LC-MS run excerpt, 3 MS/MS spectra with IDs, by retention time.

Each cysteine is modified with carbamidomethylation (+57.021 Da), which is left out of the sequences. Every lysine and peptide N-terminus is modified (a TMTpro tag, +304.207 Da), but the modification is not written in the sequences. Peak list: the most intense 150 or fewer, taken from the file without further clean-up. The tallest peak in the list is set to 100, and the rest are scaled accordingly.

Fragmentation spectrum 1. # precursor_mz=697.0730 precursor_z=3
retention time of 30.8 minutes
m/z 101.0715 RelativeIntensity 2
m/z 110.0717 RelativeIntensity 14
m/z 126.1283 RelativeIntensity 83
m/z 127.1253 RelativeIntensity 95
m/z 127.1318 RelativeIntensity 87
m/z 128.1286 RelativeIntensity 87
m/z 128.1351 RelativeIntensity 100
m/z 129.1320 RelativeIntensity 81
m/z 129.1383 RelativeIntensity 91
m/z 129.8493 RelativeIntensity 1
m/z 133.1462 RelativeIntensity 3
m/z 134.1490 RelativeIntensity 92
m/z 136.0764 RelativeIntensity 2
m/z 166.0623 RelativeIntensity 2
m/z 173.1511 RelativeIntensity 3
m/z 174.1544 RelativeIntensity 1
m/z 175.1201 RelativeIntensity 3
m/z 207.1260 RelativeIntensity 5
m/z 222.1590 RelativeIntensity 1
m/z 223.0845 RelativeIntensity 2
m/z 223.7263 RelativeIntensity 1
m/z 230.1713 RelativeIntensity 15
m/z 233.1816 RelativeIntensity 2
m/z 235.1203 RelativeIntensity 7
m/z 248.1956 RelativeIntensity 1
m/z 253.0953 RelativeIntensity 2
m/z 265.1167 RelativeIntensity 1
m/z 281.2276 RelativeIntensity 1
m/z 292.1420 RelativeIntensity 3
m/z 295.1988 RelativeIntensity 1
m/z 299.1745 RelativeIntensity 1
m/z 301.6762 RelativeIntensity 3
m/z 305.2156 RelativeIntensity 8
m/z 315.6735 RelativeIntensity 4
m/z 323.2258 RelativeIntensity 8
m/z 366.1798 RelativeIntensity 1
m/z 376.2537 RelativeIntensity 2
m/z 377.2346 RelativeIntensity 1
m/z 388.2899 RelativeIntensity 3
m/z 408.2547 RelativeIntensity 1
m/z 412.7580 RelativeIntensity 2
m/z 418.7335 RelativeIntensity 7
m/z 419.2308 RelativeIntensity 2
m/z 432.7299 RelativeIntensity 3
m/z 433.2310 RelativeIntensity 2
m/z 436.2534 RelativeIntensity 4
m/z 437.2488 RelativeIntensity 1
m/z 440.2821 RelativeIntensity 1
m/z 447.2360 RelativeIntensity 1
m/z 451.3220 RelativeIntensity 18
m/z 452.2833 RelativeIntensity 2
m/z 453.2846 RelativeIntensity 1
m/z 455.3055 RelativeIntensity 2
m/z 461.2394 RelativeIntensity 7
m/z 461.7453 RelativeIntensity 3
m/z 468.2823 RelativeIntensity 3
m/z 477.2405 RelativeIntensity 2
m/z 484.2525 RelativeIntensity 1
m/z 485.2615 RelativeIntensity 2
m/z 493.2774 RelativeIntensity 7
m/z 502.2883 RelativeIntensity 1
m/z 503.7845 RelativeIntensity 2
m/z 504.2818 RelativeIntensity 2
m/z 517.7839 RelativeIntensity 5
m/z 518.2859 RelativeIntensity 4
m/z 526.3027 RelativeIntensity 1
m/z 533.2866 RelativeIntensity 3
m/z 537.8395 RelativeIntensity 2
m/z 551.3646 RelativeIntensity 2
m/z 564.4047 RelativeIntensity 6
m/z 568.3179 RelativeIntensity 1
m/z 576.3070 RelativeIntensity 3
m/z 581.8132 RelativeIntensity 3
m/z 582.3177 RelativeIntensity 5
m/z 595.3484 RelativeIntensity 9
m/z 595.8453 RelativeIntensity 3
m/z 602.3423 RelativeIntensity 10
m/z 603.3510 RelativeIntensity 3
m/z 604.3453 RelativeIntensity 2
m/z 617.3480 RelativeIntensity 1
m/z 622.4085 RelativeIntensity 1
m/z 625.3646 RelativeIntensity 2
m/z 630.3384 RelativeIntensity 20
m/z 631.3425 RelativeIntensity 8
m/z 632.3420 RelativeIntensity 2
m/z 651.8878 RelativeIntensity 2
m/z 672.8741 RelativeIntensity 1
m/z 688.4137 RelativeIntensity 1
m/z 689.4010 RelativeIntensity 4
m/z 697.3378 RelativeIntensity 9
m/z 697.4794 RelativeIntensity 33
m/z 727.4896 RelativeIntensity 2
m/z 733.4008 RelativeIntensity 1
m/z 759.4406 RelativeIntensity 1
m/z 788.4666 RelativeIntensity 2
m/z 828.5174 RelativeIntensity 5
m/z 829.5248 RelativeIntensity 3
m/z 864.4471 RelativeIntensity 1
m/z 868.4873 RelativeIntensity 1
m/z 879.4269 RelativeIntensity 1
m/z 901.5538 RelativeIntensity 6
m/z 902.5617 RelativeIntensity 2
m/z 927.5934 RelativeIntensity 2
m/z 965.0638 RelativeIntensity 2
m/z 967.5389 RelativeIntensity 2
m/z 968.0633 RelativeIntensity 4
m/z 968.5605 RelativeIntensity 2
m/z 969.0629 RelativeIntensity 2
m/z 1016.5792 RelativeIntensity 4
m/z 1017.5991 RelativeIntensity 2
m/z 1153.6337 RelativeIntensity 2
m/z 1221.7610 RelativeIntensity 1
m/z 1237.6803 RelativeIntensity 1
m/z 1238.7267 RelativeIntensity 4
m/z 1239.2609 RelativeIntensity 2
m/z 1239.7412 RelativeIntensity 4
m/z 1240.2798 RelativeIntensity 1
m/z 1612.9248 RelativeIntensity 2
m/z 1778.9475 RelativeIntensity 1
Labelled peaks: {"451.3220": "y(1) +K", "564.4047": "y(2) +L", "828.5174": "y(4) +TY", "927.5934": "y(5) +V", "436.2534": "b(1) +M", "493.2774": "b(2) +G", "630.3384": "b(3) +H", "315.6735": "b(3)++", "864.4471": "b(5) +PH", "432.7299": "b(5)++", "461.2394": "b(6)++ +G", "517.7839": "b(7)++ +L", "581.8132": "b(8)++ +Q", "672.8741": "b(10)-H2O++", "408.2547": "a(1)", "602.3423": "a(3)", "292.1420": "int GHP", "299.1745": "int GLQ", "533.2866": "int PHGLQ", "101.0715": "imm Q", "110.0717": "imm H", "136.0764": "imm Y", "305.2156": "whole tag", "126.1283": "reporter ion", "127.1253": "reporter ion", "127.1318": "reporter ion", "128.1286": "reporter ion", "128.1351": "reporter ion", "129.1320": "reporter ion", "129.1383": "reporter ion", "133.1462": "reporter ion", "134.1490": "reporter ion", "433.2310": "b(5)++ M+1", "461.7453": "b(6)++ M+1", "518.2859": "b(7)++ M+1", "603.3510": "a(3) M+1", "631.3425": "b(3) M+1", "632.3420": "b(3) M+2", "829.5248": "y(4) M+1"}
Proposed peptides: {"MGHPHGLQVTYLK": "confident"}
Monoisotopic mass: 2088.1799 Da | Intensity explained: 79% | Protein match: ArfGAP with dual PH domains 1 (Adap1, E9PY16) | Neutral mass: 2088.197 Da | Stretches of unproven order: P4-H5, T10-Y11

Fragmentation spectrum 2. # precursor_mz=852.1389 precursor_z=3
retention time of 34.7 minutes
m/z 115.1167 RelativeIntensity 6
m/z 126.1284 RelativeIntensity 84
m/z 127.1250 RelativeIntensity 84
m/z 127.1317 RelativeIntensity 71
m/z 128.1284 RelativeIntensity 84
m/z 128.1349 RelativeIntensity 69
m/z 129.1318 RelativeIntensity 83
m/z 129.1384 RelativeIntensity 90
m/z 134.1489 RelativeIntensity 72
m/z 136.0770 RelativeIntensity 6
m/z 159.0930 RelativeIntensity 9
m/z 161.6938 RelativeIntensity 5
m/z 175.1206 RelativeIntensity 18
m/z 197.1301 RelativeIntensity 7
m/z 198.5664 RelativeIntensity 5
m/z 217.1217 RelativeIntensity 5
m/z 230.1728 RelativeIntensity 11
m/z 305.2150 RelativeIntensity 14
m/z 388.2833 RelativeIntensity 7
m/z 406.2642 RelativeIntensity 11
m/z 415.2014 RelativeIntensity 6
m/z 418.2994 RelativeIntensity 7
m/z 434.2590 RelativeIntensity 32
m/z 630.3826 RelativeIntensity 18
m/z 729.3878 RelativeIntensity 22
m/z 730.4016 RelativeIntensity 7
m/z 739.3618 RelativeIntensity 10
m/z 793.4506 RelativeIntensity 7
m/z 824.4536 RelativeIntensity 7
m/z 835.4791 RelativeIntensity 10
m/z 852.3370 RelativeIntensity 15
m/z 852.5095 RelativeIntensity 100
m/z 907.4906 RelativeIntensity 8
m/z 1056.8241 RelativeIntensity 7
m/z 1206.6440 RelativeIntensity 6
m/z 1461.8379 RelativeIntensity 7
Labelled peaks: {"175.1206": "y(1) +R", "729.3878": "y(6)", "1461.8379": "y(10)", "824.4536": "y(11)++ +W", "434.2590": "b(1) +E", "630.3826": "b(3) +PV", "793.4506": "b(4) +Y", "907.4906": "b(5) +N", "415.2014": "y(3)-NH3", "406.2642": "a(1)", "197.1301": "int PV", "136.0770": "imm Y", "159.0930": "imm W", "305.2150": "whole tag", "126.1284": "reporter ion", "127.1250": "reporter ion", "127.1317": "reporter ion", "128.1284": "reporter ion", "128.1349": "reporter ion", "129.1318": "reporter ion", "129.1384": "reporter ion", "134.1489": "reporter ion"}
Proposed peptides: {"EPVYNWQATKPTVQER": "probable"}
Monoisotopic mass: 2553.3837 Da | Intensity explained: 80% | Protein match: BTB domain containing 2 (Btbd2, E9PY28) | Neutral mass: 2553.395 Da | Stretches of unproven order: P2-V3, Q7-K10, P11-E15

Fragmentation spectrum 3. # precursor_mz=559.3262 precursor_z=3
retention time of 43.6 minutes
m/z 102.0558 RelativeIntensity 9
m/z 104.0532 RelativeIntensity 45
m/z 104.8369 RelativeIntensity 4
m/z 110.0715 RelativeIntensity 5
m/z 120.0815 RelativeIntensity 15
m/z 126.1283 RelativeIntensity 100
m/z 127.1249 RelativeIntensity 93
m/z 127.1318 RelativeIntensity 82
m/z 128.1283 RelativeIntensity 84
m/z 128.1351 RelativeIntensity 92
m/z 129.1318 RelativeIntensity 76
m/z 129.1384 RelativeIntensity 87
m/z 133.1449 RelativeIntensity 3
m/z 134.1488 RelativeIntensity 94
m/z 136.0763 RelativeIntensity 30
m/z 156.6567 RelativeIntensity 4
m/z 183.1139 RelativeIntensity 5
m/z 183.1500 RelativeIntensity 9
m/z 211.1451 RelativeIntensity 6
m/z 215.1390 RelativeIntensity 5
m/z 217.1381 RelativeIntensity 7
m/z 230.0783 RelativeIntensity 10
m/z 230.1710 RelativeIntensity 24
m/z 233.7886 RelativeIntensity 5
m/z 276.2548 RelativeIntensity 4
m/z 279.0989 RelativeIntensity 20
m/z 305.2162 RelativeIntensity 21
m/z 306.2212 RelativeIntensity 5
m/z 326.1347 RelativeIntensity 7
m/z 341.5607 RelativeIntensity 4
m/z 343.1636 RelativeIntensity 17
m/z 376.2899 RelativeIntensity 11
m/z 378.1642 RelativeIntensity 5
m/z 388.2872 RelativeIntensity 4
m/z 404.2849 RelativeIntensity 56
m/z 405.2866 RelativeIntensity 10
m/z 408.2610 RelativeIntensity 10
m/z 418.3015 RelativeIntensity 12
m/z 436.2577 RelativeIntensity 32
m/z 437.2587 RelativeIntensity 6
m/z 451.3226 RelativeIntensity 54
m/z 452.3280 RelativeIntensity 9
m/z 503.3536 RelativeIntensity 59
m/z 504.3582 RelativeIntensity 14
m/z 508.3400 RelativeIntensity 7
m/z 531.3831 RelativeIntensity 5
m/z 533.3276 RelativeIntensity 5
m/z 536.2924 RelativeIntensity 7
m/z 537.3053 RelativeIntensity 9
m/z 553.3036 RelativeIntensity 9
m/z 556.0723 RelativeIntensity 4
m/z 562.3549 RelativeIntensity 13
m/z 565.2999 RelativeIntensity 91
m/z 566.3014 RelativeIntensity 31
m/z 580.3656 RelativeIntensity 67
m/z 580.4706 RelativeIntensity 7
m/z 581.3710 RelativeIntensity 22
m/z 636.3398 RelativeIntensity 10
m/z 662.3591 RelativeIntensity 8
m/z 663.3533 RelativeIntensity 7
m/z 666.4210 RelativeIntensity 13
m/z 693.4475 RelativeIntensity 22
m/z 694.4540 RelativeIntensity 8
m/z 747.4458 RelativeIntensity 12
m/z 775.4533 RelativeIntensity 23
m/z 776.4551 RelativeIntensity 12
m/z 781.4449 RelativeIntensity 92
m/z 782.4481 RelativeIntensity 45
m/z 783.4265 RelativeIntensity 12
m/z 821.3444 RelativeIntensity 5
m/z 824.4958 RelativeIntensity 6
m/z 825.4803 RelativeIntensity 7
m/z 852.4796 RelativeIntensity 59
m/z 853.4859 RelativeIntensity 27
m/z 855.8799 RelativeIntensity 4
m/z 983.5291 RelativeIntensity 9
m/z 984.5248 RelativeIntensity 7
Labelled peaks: {"451.3226": "y(1) +K", "580.3656": "y(2) +E", "693.4475": "y(3) +I", "824.4958": "y(4) +M", "404.2849": "b(1) +V", "503.3536": "b(2) +V", "666.4210": "b(3) +Y", "781.4449": "b(4) +D", "852.4796": "b(5) +A", "983.5291": "b(6) +M", "562.3549": "y(2)-H2O", "376.2899": "a(1)", "279.0989": "int YD", "102.0558": "imm E", "104.0532": "imm M", "136.0763": "imm Y", "305.2162": "whole tag", "126.1283": "reporter ion", "127.1249": "reporter ion", "127.1318": "reporter ion", "128.1283": "reporter ion", "128.1351": "reporter ion", "129.1318": "reporter ion", "129.1384": "reporter ion", "133.1449": "reporter ion", "134.1488": "reporter ion", "306.2212": "whole tag M+1", "405.2866": "b(1) M+1", "452.3280": "y(1) M+1", "504.3582": "b(2) M+1", "581.3710": "y(2) M+1", "694.4540": "y(3) M+1", "782.4481": "b(4) M+1", "853.4859": "b(5) M+1", "984.5248": "b(6) M+1"}
Proposed peptides: {"VVYDAMIEK": "confident"}
Monoisotopic mass: 1674.9512 Da | Intensity explained: 75% | Protein match: Receptor-type tyrosine-protein phosphatase zeta (Ptprz1, B9EKR1) | Neutral mass: 1674.957 Da | Stretches of unproven order: none

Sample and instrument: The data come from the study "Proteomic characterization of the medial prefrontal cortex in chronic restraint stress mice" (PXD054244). The material is from Mus musculus. The sample: material: medial prefrontal cortex. Cleaved with trypsin. The instrument used was Orbitrap Fusion Lumos.